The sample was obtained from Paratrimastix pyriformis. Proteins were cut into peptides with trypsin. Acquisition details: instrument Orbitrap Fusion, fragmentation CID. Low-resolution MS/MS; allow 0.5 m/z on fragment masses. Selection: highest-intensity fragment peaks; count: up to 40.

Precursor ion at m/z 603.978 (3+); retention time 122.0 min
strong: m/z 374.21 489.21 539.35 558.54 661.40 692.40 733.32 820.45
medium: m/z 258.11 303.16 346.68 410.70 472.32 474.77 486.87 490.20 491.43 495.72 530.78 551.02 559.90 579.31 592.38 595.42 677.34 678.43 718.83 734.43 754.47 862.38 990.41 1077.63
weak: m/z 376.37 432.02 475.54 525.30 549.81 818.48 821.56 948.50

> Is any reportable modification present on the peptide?
Modified: yes (a TMT 6/10/11-plex tag on the N-terminus).

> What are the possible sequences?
{"[TMT6plex]-MAFLQQEMLDAQR": "99%"}

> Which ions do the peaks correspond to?
303.16: y2, 346.68: b4^2, 374.21: y3, 410.70: b5^2, 474.77: b6^2, 486.87: y8-18^2, 489.21: y4, 490.20: y4+i, 495.72: y8^2, 539.35: b7^2, 559.90: y9^2, 579.31: b3, 661.40: b9^2, 692.40: b4, 718.83: b10^2, 733.32: y6, 734.43: y6+i, 754.47: b11^2, 818.48: b12^2, 820.45: b5, 821.56: b5+i, 862.38: y7, 948.50: b6, 990.41: y8, 1077.63: b7

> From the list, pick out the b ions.
b3, b4, b5, b6, b7, b9, b10, b11 and b12.

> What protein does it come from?
Bromodomain adjacent to zinc finger domain protein 1A (PAPYR_677, A0ABQ8UU62), residues 1373 to 1385.